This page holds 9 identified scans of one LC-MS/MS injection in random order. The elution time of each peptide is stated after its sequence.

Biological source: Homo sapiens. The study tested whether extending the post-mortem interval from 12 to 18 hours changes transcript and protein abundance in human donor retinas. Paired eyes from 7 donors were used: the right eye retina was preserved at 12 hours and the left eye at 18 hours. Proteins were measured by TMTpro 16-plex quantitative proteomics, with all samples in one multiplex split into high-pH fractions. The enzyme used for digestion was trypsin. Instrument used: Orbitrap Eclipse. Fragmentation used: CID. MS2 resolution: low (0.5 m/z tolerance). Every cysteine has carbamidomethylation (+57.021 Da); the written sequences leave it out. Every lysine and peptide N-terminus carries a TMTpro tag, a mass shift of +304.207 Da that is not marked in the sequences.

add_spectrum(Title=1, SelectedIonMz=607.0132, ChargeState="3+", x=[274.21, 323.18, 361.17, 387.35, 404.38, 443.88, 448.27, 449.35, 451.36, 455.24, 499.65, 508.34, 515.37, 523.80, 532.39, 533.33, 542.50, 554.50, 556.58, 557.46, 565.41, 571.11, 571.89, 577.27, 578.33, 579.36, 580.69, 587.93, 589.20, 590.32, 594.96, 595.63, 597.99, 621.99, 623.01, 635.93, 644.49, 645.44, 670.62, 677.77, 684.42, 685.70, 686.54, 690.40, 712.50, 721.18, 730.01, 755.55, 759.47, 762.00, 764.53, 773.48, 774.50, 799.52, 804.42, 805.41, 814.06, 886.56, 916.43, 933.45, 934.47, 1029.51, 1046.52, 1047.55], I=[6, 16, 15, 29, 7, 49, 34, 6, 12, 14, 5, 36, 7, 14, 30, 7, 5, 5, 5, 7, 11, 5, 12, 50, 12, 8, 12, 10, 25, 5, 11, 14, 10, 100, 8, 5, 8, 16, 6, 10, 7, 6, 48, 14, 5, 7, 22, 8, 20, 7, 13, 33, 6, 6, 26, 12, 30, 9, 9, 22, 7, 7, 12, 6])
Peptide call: VQIQLENLESSVR
Certainty: 0.99
Peaks accounted for: 274.21 -> y2; 361.17 -> y3; 387.35 -> b4++; 404.38 -> b1; 443.88 -> b5++; 448.27 -> y4; 449.35 -> y4 iso1; 508.34 -> b6++; 523.80 -> y9++; 532.39 -> b2; 533.33 -> b2 iso1; 565.41 -> b7++; 577.27 -> y5; 578.33 -> y5 iso1; 587.93 -> y10++; 621.99 -> b8++; 644.49 -> y11++; 645.44 -> b3; 686.54 -> b9++; 690.40 -> y6; 730.01 -> b10++; 755.55 -> b4-H2O; 764.53 -> b11-H2O++; 773.48 -> b4 or b11++; 804.42 -> y7; 805.41 -> y7 iso1; 814.06 -> b12-H2O++; 886.56 -> b5; 916.43 -> y8-NH3; 933.45 -> y8; 934.47 -> y8 iso1; 1029.51 -> y9-NH3; 1046.52 -> y9; 1047.55 -> y9 iso1
RT: 72.1 min

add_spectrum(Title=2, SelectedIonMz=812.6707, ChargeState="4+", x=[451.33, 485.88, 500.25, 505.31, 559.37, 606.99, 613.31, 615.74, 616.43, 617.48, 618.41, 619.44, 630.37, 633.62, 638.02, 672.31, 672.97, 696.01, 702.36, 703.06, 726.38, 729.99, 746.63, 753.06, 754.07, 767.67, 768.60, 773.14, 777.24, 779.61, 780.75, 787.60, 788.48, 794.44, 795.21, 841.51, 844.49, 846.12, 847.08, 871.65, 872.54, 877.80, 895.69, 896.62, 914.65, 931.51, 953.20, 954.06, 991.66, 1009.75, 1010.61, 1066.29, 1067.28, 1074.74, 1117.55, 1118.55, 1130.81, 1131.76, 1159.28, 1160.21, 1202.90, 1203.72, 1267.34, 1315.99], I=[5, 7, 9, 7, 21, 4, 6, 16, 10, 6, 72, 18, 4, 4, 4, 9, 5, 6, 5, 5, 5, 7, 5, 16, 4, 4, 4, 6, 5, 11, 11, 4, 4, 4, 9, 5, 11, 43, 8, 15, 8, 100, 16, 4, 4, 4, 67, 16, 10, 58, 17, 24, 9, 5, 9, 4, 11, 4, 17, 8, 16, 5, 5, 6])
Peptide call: EALPESGELLDVWTELQDIHDAHGLR
Certainty: 0.99
Peaks accounted for: 505.31 -> b2; 559.37 -> b8++; 618.41 -> b3; 619.44 -> b3 iso1; 638.02 -> y11++; 702.36 -> y12++; 753.06 -> y13++; 779.61 -> b12++; 844.49 -> b5; 846.12 -> y14++; 877.80 -> y23+++; 895.69 -> y15++; 931.51 -> b6; 953.20 -> y16++; 1009.75 -> y17++; 1066.29 -> y18++; 1117.55 -> b8; 1118.55 -> b8 iso1; 1130.81 -> y19++; 1159.28 -> y20++; 1202.90 -> y21++; 1267.34 -> y22++
RT: 100.0 min

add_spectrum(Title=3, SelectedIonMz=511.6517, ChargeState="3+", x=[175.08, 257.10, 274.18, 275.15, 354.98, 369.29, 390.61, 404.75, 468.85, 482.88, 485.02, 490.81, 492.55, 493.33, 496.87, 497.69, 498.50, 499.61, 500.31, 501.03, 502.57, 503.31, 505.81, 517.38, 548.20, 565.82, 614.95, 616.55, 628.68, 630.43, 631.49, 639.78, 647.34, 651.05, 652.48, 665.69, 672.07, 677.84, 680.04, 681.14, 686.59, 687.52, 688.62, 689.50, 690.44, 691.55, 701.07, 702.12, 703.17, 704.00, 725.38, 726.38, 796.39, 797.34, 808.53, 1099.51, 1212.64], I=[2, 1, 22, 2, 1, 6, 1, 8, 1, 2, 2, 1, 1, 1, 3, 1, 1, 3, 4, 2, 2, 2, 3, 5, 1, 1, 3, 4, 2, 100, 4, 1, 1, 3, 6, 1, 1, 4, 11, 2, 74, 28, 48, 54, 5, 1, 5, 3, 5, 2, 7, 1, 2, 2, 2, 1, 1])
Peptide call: KAPQPEVR
Certainty: 0.99
Peaks accounted for: 175.08 -> y1; 274.18 -> y2; 369.29 -> b1++; 404.75 -> b2++; 500.31 -> y4; 505.81 -> precursor-H2O+++; 517.38 -> b4++; 630.43 -> b6++; 680.04 -> b7++; 725.38 -> y6; 726.38 -> y6 iso1; 796.39 -> y7
RT: 25.7 min

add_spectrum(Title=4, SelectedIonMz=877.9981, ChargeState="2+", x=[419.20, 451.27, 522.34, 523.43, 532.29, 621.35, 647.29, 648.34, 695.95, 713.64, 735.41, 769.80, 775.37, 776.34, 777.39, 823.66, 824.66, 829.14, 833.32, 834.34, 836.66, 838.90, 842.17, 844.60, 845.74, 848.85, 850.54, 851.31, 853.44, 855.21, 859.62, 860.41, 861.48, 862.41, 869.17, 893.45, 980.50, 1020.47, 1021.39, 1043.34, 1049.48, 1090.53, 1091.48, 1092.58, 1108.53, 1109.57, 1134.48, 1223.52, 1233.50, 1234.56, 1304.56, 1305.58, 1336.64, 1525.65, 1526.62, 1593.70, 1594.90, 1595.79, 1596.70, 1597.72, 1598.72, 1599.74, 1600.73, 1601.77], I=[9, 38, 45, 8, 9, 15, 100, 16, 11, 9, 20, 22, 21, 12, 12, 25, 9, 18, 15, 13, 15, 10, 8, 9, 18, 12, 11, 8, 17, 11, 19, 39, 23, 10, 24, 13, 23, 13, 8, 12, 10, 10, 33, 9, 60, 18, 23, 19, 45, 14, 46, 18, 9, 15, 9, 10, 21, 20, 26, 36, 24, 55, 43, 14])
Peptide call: NLDQSGTNVAK
Certainty: 0.99
Peaks accounted for: 419.20 -> b1; 451.27 -> y1; 522.34 -> y2; 523.43 -> y2 iso1; 532.29 -> b2; 621.35 -> y3; 647.29 -> b3; 648.34 -> b3 iso1; 735.41 -> y4; 775.37 -> b4; 776.34 -> b4 iso1; 869.17 -> precursor-H2O++; 893.45 -> y6; 980.50 -> y7; 1020.47 -> b7; 1021.39 -> b7 iso1; 1090.53 -> y8-H2O; 1091.48 -> y8-NH3; 1092.58 -> y8-NH3 iso1; 1108.53 -> y8; 1109.57 -> y8 iso1; 1134.48 -> b8; 1223.52 -> y9; 1233.50 -> b9; 1234.56 -> b9 iso1; 1304.56 -> b10; 1305.58 -> b10 iso1; 1336.64 -> y10
RT: 38.6 min

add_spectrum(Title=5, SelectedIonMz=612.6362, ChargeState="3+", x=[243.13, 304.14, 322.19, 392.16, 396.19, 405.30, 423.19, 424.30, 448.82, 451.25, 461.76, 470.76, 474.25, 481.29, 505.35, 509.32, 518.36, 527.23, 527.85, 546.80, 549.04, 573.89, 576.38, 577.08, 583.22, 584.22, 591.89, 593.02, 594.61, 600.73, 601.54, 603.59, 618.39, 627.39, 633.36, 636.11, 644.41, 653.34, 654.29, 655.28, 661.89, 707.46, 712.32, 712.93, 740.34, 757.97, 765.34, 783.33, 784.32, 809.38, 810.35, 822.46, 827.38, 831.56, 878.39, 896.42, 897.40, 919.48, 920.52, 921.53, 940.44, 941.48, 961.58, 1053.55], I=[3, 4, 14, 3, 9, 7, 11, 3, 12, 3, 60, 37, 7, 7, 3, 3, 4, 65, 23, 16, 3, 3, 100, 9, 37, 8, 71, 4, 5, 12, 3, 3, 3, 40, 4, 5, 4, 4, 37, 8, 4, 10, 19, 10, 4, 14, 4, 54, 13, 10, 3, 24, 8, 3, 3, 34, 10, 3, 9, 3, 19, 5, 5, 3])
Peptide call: CSTSSLLEACTFR
Certainty: 0.99
Peaks accounted for: 304.14 -> y2-H2O; 322.19 -> y2; 392.16 -> y6++; 405.30 -> y3-H2O; 423.19 -> y3; 424.30 -> y3 iso1; 448.82 -> y7++; 461.76 -> b6-H2O++; 470.76 -> b6++; 505.35 -> y8++; 518.36 -> b7-H2O++; 527.23 -> b7++; 583.22 -> y4; 584.22 -> y4 iso1; 591.89 -> b8++; 618.39 -> b9-H2O++; 627.39 -> b9++; 653.34 -> b3; 654.29 -> y5; 655.28 -> y5 iso1; 707.46 -> b10++; 712.32 -> a4; 740.34 -> b4; 757.97 -> b11++; 765.34 -> y6-H2O; 783.33 -> y6; 784.32 -> y6 iso1; 809.38 -> b5-H2O; 810.35 -> b5-H2O iso1; 822.46 -> b12-H2O++; 827.38 -> b5; 831.56 -> b12++; 878.39 -> y7-H2O; 896.42 -> y7; 897.40 -> y7 iso1; 940.44 -> b6; 941.48 -> b6 iso1; 1053.55 -> b7
RT: 59.0 min

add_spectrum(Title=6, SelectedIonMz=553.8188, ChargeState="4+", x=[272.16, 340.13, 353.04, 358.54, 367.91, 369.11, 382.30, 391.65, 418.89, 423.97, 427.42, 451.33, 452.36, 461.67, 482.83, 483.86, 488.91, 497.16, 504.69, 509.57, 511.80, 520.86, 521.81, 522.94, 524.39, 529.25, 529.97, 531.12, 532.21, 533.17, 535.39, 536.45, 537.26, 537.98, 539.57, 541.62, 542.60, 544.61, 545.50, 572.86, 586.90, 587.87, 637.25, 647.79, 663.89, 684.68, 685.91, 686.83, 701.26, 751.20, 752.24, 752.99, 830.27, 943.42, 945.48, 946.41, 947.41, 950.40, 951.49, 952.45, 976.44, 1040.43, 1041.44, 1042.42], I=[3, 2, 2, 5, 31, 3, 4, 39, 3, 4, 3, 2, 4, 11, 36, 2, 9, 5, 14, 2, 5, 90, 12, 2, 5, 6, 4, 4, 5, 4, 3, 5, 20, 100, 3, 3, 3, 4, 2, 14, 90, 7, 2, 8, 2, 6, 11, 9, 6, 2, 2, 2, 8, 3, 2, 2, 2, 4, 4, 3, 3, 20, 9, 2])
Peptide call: KVQHAPLEM[+15.9949]GPQPR
Certainty: 0.99
Peaks accounted for: 272.16 -> y2; 461.67 -> b7+++; 482.83 -> b3++; 497.16 -> y4; 504.69 -> b8+++; 520.86 -> y9++; 537.26 -> y5-NH3; 572.86 -> b10+++; 586.90 -> b5++; 647.79 -> b12+++; 701.26 -> y6; 830.27 -> y7; 943.42 -> y8; 1040.43 -> y9; 1041.44 -> y9 iso1
RT: 33.5 min

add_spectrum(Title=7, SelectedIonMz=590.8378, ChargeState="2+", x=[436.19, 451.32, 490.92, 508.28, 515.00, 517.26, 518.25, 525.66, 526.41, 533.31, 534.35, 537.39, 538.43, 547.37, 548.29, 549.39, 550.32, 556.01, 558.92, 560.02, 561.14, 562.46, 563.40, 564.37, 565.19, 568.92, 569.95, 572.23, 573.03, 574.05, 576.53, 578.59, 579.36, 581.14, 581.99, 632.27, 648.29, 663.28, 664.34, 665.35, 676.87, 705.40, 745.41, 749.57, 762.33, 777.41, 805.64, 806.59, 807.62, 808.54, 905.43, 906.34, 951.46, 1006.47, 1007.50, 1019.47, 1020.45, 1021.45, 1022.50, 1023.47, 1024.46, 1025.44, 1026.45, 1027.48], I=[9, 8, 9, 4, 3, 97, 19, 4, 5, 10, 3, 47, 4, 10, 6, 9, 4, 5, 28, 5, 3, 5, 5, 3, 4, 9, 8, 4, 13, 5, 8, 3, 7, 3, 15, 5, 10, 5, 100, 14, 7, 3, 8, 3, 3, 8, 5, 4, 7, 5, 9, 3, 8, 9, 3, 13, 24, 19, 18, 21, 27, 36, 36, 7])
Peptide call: MIDIQTR
Certainty: 0.98
Peaks accounted for: 436.19 -> b1; 517.26 -> y4; 518.25 -> y4 iso1; 549.39 -> b2; 550.32 -> b2 iso1; 581.99 -> precursor-H2O++; 632.27 -> y5; 664.34 -> b3; 665.35 -> b3 iso1; 745.41 -> y6; 777.41 -> b4; 905.43 -> b5; 906.34 -> b5 iso1; 1006.47 -> b6; 1007.50 -> b6 iso1
RT: 47.3 min

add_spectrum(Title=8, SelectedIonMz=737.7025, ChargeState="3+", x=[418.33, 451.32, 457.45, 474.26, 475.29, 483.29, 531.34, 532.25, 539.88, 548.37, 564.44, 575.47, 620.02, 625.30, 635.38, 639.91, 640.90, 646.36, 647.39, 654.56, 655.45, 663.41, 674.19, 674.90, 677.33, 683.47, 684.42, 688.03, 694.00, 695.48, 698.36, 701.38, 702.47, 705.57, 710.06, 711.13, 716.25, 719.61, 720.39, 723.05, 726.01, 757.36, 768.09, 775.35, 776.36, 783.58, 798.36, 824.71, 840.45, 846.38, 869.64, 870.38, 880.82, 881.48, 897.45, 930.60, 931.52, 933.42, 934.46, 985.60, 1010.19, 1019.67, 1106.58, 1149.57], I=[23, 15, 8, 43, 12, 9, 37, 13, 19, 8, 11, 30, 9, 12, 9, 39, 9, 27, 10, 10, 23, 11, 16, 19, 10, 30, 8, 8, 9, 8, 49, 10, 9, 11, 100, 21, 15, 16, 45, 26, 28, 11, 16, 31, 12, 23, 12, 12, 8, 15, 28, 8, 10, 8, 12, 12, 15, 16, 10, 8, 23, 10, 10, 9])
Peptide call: LPWTEFAESAEDGPTTR
Certainty: 0.99
Peaks accounted for: 418.33 -> b1; 474.26 -> y4; 475.29 -> y4 iso1; 531.34 -> y5; 532.25 -> y5 iso1; 575.47 -> b7++; 639.91 -> b8++; 646.36 -> y6; 647.39 -> y6 iso1; 683.47 -> b9++; 701.38 -> b3; 705.57 -> y13++; 710.06 -> b10-H2O++; 757.36 -> y7-H2O; 775.35 -> y7; 776.36 -> y7 iso1; 783.58 -> b11++; 846.38 -> y8; 869.64 -> b13++; 897.45 -> y16++; 931.52 -> b5; 933.42 -> y9; 934.46 -> y9 iso1; 1149.57 -> b7
RT: 81.4 min

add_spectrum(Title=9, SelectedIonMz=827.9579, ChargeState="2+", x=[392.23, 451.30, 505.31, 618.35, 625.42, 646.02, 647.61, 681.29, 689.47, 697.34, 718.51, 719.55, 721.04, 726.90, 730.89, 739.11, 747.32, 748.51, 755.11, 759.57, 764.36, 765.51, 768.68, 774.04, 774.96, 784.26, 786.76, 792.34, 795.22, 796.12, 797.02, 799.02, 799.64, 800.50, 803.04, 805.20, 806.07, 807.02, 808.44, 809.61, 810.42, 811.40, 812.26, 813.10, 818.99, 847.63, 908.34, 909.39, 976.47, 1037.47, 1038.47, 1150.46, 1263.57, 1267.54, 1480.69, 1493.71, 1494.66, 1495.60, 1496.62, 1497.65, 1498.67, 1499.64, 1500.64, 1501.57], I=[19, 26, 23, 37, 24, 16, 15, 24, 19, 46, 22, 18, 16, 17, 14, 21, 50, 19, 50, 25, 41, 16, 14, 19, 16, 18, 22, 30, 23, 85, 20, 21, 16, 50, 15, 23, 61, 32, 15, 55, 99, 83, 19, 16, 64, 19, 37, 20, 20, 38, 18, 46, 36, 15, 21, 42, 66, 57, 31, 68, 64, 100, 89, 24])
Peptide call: SLLETQYQNVR
Certainty: 0.99
Peaks accounted for: 392.23 -> b1; 505.31 -> b2; 618.35 -> b3; 747.32 -> b4; 748.51 -> b4 iso1; 818.99 -> precursor-H2O++; 908.34 -> y7; 909.39 -> y7 iso1; 976.47 -> b6; 1037.47 -> y8; 1038.47 -> y8 iso1; 1150.46 -> y9; 1263.57 -> y10; 1267.54 -> b8; 1480.69 -> b10
RT: 51.8 min